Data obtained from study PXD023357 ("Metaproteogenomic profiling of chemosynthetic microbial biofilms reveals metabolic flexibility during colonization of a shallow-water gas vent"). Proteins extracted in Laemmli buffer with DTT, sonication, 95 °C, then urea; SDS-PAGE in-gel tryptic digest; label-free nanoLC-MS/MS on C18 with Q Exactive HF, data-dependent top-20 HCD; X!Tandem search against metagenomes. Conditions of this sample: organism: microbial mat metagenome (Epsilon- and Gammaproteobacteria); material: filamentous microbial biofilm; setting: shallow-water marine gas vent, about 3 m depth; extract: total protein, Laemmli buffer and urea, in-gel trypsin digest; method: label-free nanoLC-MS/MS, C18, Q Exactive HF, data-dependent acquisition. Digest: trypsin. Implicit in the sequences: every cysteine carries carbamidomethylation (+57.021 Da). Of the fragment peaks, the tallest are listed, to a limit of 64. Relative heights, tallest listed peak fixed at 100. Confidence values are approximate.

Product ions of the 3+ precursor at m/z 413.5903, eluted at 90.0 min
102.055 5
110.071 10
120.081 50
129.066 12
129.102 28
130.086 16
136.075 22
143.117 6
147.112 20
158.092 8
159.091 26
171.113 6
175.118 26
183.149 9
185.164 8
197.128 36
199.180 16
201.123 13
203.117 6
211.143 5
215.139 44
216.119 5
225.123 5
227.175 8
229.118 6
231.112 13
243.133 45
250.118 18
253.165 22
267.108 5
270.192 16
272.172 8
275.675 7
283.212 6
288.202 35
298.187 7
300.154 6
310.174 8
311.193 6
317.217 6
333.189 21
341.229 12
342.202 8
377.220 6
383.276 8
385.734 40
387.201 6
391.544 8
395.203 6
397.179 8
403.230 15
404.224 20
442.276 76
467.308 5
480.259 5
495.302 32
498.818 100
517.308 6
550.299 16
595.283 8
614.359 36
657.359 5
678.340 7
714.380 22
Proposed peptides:
  EILLRPIAGTR, possible
  ELLLRPIAGTR, possible
Observed mass: 1237.749 Da
Fragment matches, taking the likeliest candidate:
102.055,a1
129.066,int(AG)
158.092,y1-NH3
175.118,y1
183.149,int(PI-CO)
199.180,int(IL-CO)
211.143,int(PI)
215.139,a2
225.123,b2-H2O
227.175,int(IL)
243.133,b2
270.192,int(LR)
333.189,y3
377.220,y7-NH3++
383.276,int(LLR)
385.734,y7++
387.201,y4-NH3
404.224,y4
442.276,y8++
498.818,y9++
517.308,y5
614.359,y6